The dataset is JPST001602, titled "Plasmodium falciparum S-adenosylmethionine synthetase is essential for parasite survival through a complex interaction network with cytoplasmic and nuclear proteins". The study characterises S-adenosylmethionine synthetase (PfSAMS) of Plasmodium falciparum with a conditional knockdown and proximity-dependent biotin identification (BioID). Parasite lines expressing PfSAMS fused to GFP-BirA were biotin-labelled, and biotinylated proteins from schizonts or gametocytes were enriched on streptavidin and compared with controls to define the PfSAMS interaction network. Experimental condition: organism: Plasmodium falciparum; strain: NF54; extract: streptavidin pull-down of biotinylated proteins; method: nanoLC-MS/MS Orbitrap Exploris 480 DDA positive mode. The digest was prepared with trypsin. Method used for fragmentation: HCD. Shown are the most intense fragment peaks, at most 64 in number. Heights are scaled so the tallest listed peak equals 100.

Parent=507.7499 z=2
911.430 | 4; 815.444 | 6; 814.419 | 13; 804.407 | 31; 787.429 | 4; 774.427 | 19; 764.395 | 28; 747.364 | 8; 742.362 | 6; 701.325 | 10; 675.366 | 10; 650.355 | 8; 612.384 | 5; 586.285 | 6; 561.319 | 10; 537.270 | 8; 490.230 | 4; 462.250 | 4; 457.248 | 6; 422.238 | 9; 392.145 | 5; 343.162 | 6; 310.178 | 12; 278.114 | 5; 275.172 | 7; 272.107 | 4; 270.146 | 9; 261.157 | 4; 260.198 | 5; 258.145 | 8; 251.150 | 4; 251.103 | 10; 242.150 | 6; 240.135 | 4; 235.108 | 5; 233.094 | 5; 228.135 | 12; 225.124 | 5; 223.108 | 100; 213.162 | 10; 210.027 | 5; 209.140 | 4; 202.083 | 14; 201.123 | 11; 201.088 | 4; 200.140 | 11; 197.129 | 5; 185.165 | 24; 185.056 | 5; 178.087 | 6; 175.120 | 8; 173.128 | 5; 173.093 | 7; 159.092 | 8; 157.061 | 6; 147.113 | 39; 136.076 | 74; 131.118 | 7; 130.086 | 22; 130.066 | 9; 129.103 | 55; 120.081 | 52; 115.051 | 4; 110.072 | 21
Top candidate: SYNLDFQK
Reliability: 0.99
Next best: none in contention
Modified residues: none
Molecular formula: C46H67N11O15
Mass error: +3.4 ppm
Bonds covered: 6 of 7
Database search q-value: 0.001
Observed mass: 1013.485 Da
Explained peaks: 147.113 y1, 275.172 y2, 422.238 y3, 537.270 y4, 650.355 y5, 764.395 y6, 251.103 b2, 129.103 y1-H2O, 130.086 y1-NH3, 258.145 y2-NH3, 747.364 y6-NH3, 233.094 b2-H2O, 223.108 a2, 200.140 int NL-CO, 228.135 int NL, 278.114 int YN, 343.162 int NLD, 490.230 int NLDF, 120.081 immonium F, 136.076 immonium Y